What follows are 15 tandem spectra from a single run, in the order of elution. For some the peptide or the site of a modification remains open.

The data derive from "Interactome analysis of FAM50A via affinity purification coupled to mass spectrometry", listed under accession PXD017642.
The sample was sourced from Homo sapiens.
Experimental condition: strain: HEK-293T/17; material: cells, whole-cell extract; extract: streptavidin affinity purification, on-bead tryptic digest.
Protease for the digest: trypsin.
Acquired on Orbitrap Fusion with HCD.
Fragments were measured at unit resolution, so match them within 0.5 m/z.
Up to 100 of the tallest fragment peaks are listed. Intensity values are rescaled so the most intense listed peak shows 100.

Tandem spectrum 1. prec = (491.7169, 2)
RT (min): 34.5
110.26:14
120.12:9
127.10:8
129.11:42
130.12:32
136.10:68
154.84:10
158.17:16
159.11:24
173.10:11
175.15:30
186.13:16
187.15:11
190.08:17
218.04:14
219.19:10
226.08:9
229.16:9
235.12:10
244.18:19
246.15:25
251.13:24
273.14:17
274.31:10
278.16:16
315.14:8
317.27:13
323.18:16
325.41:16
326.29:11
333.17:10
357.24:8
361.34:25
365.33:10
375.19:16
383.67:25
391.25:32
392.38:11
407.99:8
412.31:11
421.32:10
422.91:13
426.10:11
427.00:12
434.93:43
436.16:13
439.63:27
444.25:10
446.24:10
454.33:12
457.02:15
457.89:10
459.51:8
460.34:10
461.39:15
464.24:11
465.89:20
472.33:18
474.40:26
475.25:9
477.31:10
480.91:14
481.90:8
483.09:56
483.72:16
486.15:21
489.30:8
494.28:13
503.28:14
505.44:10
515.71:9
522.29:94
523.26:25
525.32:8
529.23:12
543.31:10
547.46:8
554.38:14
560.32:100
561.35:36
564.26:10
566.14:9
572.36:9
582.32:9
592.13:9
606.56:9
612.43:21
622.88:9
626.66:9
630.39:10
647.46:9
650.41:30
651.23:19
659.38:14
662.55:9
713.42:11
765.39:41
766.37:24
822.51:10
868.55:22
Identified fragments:
| m/z | ion |
|---|---|
| 175.15 | y1 |
| 278.16 | y2 |
| 391.25 | y3 |
| 522.29 | y4 |
| 650.41 | y5 |
| 765.39 | y6 |
| 434.93 | y7^2 |
| 218.04 | b2 |
| 333.17 | b3 |
| 158.17 | y1-NH3 |
| 315.14 | b3-H2O |
| 190.08 | a2 |
| 483.09 | p-H2O^2 |
| 392.38 | y3 M+1 |
| 523.26 | y4 M+1 |
| 766.37 | y6 M+1 |
Top hit: NCDKMICR 0.90

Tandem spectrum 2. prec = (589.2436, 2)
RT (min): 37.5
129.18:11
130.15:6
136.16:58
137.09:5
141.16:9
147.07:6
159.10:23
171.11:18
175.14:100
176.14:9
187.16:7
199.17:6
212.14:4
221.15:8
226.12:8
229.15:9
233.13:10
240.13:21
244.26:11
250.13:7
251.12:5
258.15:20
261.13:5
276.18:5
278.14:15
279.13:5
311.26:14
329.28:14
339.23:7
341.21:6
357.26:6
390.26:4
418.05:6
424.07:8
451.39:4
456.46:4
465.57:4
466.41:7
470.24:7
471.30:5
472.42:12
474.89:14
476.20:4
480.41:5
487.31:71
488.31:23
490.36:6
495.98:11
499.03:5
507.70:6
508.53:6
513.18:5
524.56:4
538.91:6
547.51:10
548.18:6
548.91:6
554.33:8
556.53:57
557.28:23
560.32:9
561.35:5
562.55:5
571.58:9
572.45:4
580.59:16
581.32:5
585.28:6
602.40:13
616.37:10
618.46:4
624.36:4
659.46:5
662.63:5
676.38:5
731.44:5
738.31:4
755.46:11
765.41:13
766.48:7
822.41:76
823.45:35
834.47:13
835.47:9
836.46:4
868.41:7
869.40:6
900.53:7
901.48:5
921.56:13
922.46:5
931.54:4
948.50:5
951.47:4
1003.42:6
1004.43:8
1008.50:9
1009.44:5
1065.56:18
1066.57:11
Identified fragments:
| m/z | ion |
|---|---|
| 175.14 | y1 |
| 554.33 | y4 |
| 278.14 | b2 |
| 495.98 | b4 |
| 624.36 | b5 |
| 755.46 | b6 |
| 868.41 | b7 |
| 1003.42 | b8 |
| 261.13 | b2-NH3 |
| 738.31 | b6-NH3 |
| 250.13 | a2 |
Top hit: YNCDKMIC[+31.9898]R 0.40; else other 0.60

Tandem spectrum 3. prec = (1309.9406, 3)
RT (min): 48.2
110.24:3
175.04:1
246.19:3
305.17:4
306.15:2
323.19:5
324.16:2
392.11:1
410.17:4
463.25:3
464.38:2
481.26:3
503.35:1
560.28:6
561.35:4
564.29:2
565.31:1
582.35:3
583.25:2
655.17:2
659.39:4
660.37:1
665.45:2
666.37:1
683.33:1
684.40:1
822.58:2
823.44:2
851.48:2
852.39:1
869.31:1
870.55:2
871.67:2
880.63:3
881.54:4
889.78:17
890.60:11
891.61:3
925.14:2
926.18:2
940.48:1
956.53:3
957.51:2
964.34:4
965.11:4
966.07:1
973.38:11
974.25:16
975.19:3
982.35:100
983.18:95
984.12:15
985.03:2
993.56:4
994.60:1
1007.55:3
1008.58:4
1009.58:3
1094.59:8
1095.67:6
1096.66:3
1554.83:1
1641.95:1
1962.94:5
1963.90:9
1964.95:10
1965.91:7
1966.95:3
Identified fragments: -
Top hit: no confident match

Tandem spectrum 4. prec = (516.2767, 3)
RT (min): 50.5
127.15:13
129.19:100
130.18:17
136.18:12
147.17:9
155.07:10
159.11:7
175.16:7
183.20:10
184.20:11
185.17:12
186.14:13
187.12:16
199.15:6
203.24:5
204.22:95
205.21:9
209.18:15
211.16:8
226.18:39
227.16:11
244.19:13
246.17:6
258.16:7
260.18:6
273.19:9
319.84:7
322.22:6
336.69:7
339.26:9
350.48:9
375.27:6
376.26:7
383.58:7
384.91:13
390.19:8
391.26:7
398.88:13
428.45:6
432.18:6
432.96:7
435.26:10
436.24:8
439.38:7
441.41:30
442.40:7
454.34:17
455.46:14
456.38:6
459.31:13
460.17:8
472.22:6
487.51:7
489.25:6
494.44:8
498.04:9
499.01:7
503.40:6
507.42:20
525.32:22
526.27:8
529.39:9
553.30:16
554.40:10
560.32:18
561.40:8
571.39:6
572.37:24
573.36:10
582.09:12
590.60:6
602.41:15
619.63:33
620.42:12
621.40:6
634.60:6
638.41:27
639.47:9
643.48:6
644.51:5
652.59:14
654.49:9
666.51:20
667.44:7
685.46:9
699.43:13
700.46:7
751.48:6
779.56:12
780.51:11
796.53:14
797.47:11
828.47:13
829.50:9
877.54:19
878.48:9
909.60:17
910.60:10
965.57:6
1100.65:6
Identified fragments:
| m/z | ion |
|---|---|
| 147.17 | y1 |
| 204.22 | y2 |
| 339.26 | y3 |
| 525.32 | y5 |
| 638.41 | y6 |
| 319.84 | y6^2 |
| 751.48 | y7 |
| 376.26 | y7^2 |
| 965.57 | y9 |
| 652.59 | y12^2 |
| 244.19 | b2 |
| 454.34 | b4 |
| 796.53 | b7 |
| 398.88 | b7^2 |
| 909.60 | b8 |
| 129.19 | y1-H2O |
| 322.22 | y3-NH3 |
| 226.18 | b2-H2O |
| 526.27 | y5 M+1 |
| 639.47 | y6 M+1 |
| 910.60 | b8 M+1 |
Top hit: DKPLKDVIIADC[+31.9898]GK 0.40; else other 0.60

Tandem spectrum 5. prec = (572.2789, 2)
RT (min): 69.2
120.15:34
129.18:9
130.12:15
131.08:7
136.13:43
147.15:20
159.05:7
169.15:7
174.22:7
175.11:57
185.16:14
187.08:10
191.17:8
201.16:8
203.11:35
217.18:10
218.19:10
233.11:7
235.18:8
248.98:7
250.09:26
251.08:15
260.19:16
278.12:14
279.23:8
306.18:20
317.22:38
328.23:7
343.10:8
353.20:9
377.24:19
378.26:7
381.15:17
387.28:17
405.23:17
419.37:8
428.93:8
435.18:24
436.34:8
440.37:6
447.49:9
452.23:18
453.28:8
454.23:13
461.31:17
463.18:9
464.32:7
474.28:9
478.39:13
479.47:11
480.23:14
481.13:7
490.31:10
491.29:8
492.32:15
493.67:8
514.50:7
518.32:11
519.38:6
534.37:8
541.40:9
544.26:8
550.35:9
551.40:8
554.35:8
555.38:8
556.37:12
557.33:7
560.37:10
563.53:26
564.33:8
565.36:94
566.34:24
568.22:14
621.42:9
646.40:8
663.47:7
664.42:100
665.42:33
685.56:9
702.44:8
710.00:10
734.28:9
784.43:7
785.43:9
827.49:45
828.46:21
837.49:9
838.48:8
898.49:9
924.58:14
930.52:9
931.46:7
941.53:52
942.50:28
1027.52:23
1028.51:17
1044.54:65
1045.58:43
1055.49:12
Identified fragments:
| m/z | ion |
|---|---|
| 147.15 | y1 |
| 260.19 | y2 |
| 478.39 | y3 |
| 565.36 | y4 |
| 664.42 | y5 |
| 827.49 | y6 |
| 941.53 | y7 |
| 1044.54 | y8 |
| 203.11 | b2 |
| 317.22 | b3 |
| 480.23 | b4 |
| 129.18 | y1-H2O |
| 130.12 | y1-NH3 |
| 461.31 | y3-NH3 |
| 646.40 | y5-H2O |
| 1027.52 | y8-NH3 |
| 185.16 | b2-H2O |
| 463.18 | b4-NH3 |
| 175.11 | a2 |
| 563.53 | p-H2O^2 |
| 136.13 | imm Y |
| 566.34 | y4 M+1 |
| 665.42 | y5 M+1 |
| 828.46 | y6 M+1 |
| 942.50 | y7 M+1 |
| 1028.51 | y8-NH3 M+1 |
| 1045.58 | y8 M+1 |
Top hit: VCNYVSW[+31.9898]IK 0.40; else other 0.60

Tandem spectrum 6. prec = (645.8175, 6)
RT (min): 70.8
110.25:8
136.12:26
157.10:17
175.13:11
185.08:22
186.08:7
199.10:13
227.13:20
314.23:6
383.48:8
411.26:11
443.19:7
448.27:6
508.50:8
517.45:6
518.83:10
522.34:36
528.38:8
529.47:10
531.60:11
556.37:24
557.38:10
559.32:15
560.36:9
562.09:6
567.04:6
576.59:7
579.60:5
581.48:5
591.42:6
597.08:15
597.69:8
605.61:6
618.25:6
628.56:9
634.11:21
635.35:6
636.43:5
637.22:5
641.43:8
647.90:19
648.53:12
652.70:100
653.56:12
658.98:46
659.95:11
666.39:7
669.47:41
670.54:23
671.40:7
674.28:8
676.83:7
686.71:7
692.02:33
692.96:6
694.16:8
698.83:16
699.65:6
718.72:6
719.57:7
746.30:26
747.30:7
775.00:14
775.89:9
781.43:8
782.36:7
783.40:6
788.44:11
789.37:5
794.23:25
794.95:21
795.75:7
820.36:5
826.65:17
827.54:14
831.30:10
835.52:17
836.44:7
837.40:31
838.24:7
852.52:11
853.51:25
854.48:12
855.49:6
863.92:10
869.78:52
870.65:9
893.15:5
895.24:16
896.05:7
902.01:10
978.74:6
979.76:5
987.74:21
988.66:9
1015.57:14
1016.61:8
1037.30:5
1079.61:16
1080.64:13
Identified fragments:
| m/z | ion |
|---|---|
| 175.13 | y1 |
| 579.60 | y4 |
| 666.39 | y5 |
| 781.43 | y6 |
| 852.52 | y7 |
| 1015.57 | y8 |
| 634.11 | y11^2 |
| 826.65 | y15^2 |
| 895.24 | y16^2 |
| 987.74 | y18^2 |
| 658.98 | y18^3 |
| 1037.30 | y19^2 |
| 692.02 | y19^3 |
| 746.30 | y20^3 |
| 794.23 | y22^3 |
| 837.40 | y23^3 |
| 869.78 | y24^3 |
| 443.19 | b4 |
| 556.37 | b5 |
| 669.47 | b6 |
| 853.51 | b8 |
| 1079.61 | b10 |
| 157.10 | y1-H2O |
| 648.53 | y5-H2O |
| 528.38 | a5 |
| 641.43 | a6 |
| 835.52 | b8-H2O or y7-NH3 |
| 110.25 | imm H |
| 136.12 | imm Y |
| 557.38 | b5 M+1 |
| 670.54 | b6 M+1 |
| 854.48 | b8 M+1 |
| 1016.61 | y8 M+1 |
| 1080.64 | b10 M+1 |
Top hit: SFAHLLPSPEPSPEGSYVGQHSQGLGGHYADSYLKR as its M+1 isotope 0.55; else SFAHLLPSPEPSPEGSYVGQHSQ[Deamidated]GLGGHYADSYLKR 0.25; else SFAHLLPSPEPSPEGSYVGQ[Deamidated]HSQGLGGHYADSYLKR 0.05

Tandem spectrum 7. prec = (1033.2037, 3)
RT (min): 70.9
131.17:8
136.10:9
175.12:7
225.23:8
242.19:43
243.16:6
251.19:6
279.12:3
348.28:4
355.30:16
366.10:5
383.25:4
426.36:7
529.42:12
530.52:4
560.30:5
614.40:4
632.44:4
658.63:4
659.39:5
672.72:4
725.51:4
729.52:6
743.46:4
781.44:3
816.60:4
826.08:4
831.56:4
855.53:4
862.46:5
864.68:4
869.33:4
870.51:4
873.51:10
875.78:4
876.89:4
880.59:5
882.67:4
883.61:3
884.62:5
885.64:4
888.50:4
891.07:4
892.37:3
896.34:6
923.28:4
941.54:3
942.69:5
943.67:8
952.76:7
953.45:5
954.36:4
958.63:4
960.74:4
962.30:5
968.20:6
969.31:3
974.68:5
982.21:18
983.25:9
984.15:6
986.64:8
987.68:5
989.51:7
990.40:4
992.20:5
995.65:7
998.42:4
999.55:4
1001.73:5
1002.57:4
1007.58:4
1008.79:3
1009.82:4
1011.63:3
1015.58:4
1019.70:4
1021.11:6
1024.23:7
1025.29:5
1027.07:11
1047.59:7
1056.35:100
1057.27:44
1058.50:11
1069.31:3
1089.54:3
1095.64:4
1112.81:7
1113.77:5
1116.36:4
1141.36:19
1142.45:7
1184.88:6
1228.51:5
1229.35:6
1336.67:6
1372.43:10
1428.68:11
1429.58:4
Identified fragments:
| m/z | ion |
|---|---|
| 175.12 | y1 |
| 831.56 | y7 |
| 529.42 | y9^2 |
| 1007.58 | y18^2 |
| 1056.35 | y19^2 |
| 1112.81 | y20^2 |
| 1141.36 | y21^2 |
| 1428.68 | y27^2 |
| 242.19 | b2 |
| 355.30 | b3 |
| 426.36 | b4 |
| 729.52 | b7 |
| 873.51 | b9 |
| 986.64 | b10 |
| 891.07 | b17^2 |
| 941.54 | b18^2 |
| 225.23 | b2-NH3 |
| 1027.07 | p-H2O^3 |
| 987.68 | b10 M+1 |
Top hit: IQIASESSGIPERPCVLTGTPESIEQAKR as its M+1 isotope 0.75; else IQIASESSGIPERPCVLTGTPESIEQ[+0.9840]AKR 0.05; else other 0.20
Either deamidation, or the instrument picked a heavier isotope.

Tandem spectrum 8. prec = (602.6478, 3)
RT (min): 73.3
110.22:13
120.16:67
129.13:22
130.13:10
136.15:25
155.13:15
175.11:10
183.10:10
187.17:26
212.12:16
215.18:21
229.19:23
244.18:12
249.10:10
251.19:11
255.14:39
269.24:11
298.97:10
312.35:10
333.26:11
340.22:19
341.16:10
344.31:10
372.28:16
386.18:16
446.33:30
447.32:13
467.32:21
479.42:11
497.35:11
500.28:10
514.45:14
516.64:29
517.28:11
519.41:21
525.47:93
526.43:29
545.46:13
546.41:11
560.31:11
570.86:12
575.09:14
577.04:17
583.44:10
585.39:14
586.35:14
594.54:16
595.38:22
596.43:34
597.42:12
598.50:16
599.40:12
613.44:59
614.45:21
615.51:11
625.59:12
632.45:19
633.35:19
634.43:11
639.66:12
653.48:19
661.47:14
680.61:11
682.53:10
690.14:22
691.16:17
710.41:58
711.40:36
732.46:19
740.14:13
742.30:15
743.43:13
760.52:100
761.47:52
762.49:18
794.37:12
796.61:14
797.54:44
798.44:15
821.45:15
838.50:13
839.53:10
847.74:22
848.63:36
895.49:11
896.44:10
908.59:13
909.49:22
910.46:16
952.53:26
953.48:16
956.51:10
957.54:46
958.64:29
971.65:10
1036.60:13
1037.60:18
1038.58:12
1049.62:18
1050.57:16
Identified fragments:
| m/z | ion |
|---|---|
| 175.11 | y1 |
| 312.35 | y2 |
| 497.35 | y4 |
| 895.49 | y8 |
| 796.61 | y15^2 |
| 155.13 | b2 |
| 212.12 | b3 |
| 908.59 | b10 |
| 577.04 | b12^2 |
| 110.22 | imm H |
| 120.16 | imm F |
Top hit: GPGPRTDVGAPFGPQGHR as its M+3 isotope 0.90
Modified residues: none | Molecular formula: C78H119N27O23

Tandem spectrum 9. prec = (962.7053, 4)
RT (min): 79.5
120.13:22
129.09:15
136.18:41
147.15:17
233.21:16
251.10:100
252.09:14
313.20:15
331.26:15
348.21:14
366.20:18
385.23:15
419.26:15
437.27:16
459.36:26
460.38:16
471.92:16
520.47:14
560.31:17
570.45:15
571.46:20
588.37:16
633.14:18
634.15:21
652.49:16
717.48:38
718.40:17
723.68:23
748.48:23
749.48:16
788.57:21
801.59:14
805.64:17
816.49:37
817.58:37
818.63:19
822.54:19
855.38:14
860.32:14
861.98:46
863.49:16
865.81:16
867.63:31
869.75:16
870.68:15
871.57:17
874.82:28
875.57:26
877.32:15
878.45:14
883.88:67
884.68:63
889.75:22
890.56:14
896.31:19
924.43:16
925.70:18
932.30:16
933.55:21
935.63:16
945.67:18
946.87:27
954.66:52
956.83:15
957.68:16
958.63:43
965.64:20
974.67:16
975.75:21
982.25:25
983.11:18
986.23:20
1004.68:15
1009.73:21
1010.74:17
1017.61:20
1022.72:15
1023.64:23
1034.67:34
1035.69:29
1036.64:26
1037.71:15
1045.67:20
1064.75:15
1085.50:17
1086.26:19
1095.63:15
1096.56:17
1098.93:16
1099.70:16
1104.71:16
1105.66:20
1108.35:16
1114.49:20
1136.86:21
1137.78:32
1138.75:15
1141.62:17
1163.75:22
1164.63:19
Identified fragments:
| m/z | ion |
|---|---|
| 147.15 | y1 |
| 459.36 | y4 |
| 588.37 | y5 |
| 717.48 | y6 |
| 816.49 | y7 |
| 1034.67 | y9 |
| 1163.75 | y10 |
| 1104.71 | y19^2 |
| 889.75 | b15^2 |
| 958.63 | p-H2O^4 |
| 120.13 | imm F |
| 136.18 | imm Y |
| 718.40 | y6 M+1 |
| 1164.63 | y10 M+1 |
Top hit: N[Deamidated]GSFWRPPPLNPYLHGM[Oxidation]SEEQETEAFVEEPSKK 0.65; else NGSFWRPPPLN[Deamidated]PYLHGM[Oxidation]SEEQETEAFVEEPSKK 0.20; else NGSFWRPPPLNPYLHGM[Oxidation]SEEQETEAFVEEPSKK as its M+1 isotope 0.10

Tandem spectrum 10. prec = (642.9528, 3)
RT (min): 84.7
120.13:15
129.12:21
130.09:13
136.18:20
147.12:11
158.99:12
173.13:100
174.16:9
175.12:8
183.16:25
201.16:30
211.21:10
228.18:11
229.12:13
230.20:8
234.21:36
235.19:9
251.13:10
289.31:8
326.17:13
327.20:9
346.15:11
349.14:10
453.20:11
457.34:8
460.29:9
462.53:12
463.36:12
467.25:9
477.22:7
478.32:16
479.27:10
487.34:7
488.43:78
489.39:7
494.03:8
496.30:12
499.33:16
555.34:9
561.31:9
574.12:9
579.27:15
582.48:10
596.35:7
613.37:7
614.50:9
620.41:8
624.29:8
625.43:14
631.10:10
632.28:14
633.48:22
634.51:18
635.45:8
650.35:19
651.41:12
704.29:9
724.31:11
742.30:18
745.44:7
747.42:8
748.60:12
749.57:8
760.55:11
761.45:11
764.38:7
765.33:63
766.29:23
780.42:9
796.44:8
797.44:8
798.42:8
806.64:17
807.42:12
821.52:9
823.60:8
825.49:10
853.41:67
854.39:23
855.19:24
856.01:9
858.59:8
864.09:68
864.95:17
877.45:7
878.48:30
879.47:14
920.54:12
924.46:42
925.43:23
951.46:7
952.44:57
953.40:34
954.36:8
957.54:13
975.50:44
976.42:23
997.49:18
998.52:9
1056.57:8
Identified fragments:
| m/z | ion |
|---|---|
| 147.12 | y1 |
| 234.21 | y2 |
| 349.14 | y3 |
| 478.32 | y4 |
| 579.27 | y5 |
| 650.35 | y6 |
| 765.33 | y7 |
| 878.48 | y8 |
| 975.50 | y9 |
| 488.43 | y9^2 |
| 806.64 | y15^2 |
| 864.09 | y16^2 |
| 920.54 | y17^2 |
| 201.16 | b2 |
| 796.44 | b7 |
| 853.41 | b8 |
| 952.44 | b9 |
| 129.12 | y1-H2O |
| 460.29 | y4-H2O |
| 561.31 | y5-H2O |
| 183.16 | b2-H2O |
| 173.13 | a2 |
| 766.29 | y7 M+1 |
| 854.39 | b8 M+1 |
| 879.47 | y8 M+1 |
| 953.40 | b9 M+1 |
| 976.42 | y9 M+1 |
Top hit: SLDDDLDGVPLDATEDSK + a sodium ion in place of a proton (+21.982 Da) (site open) 0.90

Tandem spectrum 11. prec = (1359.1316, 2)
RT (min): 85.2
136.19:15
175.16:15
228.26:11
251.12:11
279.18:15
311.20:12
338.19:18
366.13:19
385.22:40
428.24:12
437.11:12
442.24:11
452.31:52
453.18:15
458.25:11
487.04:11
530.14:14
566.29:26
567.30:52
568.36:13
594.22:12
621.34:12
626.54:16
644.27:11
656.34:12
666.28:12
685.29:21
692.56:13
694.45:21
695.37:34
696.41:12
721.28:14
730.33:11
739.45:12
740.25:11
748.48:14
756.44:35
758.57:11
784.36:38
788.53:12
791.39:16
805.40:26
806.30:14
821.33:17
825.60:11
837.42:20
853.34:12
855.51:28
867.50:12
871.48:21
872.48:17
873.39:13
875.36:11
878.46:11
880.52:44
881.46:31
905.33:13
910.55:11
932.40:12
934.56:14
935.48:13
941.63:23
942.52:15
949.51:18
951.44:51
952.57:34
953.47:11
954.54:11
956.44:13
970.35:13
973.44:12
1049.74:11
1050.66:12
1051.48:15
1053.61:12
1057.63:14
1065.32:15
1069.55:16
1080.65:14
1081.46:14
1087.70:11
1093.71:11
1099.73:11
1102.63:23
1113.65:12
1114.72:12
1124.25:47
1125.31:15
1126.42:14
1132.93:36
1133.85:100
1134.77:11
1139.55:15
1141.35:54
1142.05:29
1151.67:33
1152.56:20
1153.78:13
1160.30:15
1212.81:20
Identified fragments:
| m/z | ion |
|---|---|
| 175.16 | y1 |
| 452.31 | y3 |
| 566.29 | y4 |
| 694.45 | y5 |
| 880.52 | y6 |
| 951.44 | y7 |
| 1050.66 | y8 |
| 1151.67 | y9 |
| 1141.35 | y21^2 |
| 279.18 | b2 |
| 366.13 | b3 |
| 437.11 | b4 |
| 821.33 | b8 |
| 878.46 | b9 |
| 1133.85 | b22^2 |
| 934.56 | y7-NH3 |
| 251.12 | a2 |
| 338.19 | a3 or y2 |
| 453.18 | y3 M+1 |
| 881.46 | y6 M+1 |
| 952.57 | y7 M+1 |
| 1152.56 | y9 M+1 |
Top hit: YDSAPATDGSGTALGW[Oxidation]TVAWKNNYR 0.45; else YDSAP[Oxidation]ATDGSGTALGWTVAWKNNYR 0.15; else other 0.40
Same sequence; the site is what is uncertain.

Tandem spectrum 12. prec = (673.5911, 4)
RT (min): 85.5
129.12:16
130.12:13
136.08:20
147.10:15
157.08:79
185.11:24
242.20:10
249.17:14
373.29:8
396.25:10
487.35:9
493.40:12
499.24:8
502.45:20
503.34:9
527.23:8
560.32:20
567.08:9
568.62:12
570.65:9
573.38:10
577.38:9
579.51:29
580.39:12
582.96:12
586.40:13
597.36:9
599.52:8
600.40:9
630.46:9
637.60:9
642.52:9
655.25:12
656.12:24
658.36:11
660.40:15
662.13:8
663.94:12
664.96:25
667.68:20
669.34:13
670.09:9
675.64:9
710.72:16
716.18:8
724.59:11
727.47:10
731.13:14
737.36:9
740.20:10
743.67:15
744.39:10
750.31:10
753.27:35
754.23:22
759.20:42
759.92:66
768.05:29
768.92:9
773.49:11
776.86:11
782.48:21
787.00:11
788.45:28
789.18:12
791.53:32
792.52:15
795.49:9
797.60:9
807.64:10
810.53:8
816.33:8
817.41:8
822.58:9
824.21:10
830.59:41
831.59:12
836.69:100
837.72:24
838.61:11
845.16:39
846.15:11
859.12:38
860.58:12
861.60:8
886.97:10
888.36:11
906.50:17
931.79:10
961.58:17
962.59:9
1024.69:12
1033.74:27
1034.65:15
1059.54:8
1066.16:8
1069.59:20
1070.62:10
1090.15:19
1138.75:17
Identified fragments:
| m/z | ion |
|---|---|
| 147.10 | y1 |
| 656.12 | y6 |
| 743.67 | y13^2 |
| 845.16 | y15^2 |
| 759.20 | b7 |
| 716.18 | b13^2 |
| 759.92 | b14^2 |
Top hit: ITTGERTFPSN[Deamidated]PESFITRHDLSGK 0.90
Modified residues: deamidation on N11 | Molecular formula: C117H183N33O40

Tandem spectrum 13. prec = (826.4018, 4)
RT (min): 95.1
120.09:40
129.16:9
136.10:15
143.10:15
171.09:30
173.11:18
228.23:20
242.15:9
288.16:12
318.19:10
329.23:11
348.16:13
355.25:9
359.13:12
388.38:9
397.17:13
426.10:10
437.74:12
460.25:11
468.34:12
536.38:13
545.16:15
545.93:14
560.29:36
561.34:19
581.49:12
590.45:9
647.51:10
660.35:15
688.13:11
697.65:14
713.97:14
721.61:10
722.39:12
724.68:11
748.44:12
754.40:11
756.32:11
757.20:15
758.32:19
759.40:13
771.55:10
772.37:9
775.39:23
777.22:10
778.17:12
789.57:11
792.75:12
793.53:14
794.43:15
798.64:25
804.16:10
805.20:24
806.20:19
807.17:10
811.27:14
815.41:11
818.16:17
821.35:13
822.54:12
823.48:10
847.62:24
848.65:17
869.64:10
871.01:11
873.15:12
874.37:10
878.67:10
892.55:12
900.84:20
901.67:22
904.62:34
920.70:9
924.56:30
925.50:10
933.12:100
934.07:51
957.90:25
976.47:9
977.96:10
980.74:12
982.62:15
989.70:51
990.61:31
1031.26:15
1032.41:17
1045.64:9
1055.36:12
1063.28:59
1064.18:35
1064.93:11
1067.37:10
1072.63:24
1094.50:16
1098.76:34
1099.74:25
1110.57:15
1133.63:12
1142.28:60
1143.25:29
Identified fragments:
| m/z | ion |
|---|---|
| 348.16 | y3 |
| 560.29 | y5 |
| 847.62 | y15^2 |
| 904.62 | y16^2 |
| 933.12 | y17^2 |
| 989.70 | y18^2 |
| 1063.28 | y19^2 |
| 1098.76 | y20^2 |
| 1142.28 | y21^2 |
| 171.09 | b2 |
| 545.16 | b6 |
| 892.55 | b9 |
| 748.44 | b15^2 |
| 775.39 | b8-H2O |
| 143.10 | a2 |
| 120.09 | imm F |
Top hit: VATDASFTVQSAFLGNSVLGHLENM[Oxidation]HPDNSK 0.55; else VATDASFTVQSAFLGNSVLGH[Oxidation]LENMHPDNSK 0.15; else other 0.30
Same sequence; the site is what is uncertain.

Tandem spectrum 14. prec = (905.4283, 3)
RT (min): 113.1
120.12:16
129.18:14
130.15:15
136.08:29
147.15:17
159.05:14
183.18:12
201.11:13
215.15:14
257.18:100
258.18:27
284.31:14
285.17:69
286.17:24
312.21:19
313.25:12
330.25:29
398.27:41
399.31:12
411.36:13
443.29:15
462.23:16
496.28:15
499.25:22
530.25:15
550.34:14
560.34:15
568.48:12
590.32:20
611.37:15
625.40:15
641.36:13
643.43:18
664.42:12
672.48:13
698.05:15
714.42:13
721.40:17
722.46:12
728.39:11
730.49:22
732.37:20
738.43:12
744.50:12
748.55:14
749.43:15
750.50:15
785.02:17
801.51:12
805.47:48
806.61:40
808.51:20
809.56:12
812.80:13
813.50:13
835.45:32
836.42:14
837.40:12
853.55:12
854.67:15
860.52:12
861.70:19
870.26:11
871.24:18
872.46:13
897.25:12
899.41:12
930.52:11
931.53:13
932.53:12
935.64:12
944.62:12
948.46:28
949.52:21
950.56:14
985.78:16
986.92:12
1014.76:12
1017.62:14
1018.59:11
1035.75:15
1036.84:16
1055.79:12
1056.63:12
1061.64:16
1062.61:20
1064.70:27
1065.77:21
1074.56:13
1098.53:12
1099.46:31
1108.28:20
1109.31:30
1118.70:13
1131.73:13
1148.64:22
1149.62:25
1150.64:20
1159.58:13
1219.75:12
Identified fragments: -
Top hit: no confident match

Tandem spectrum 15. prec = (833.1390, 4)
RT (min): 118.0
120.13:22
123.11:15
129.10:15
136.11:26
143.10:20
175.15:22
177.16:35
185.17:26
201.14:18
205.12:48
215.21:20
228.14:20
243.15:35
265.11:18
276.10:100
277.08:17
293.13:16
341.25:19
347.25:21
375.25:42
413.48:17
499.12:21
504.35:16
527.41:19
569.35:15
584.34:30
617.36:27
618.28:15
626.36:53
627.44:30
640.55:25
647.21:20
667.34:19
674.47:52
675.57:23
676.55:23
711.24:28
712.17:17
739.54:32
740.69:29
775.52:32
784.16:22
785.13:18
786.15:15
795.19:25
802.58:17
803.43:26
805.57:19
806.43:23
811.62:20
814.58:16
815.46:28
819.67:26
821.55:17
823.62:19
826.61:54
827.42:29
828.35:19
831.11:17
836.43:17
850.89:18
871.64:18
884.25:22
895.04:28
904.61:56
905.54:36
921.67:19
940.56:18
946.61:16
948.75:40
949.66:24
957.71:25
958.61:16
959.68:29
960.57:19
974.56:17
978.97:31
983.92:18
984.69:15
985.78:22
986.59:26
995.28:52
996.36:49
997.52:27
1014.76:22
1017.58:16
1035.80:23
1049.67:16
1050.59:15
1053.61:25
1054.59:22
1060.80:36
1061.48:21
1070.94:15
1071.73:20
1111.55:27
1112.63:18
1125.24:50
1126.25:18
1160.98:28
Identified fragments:
| m/z | ion |
|---|---|
| 175.15 | y1 |
| 569.35 | y5 |
| 626.36 | y6 |
| 739.54 | y7 |
| 826.61 | y8 |
| 1111.55 | y11 |
| 784.16 | y15^2 |
| 819.67 | y16^2 |
| 884.25 | y17^2 |
| 959.68 | y18^2 |
| 995.28 | y19^2 |
| 1060.80 | y20^2 |
| 1125.24 | y21^2 |
| 205.12 | b2 |
| 276.10 | b3 |
| 375.25 | b4 |
| 617.36 | b6 |
| 946.61 | b17^2 |
| 177.16 | a2 |
| 120.13 | imm F |
| 136.11 | imm Y |
| 618.28 | b6 M+1 |
| 827.42 | y8 M+1 |
| 1112.63 | y11 M+1 |
Top hit: GFAVLEYETAEMAEEAQQQADGLSLGGSHLR, carrying a sodium ion in place of a proton (+21.982 Da) at an undetermined site 0.90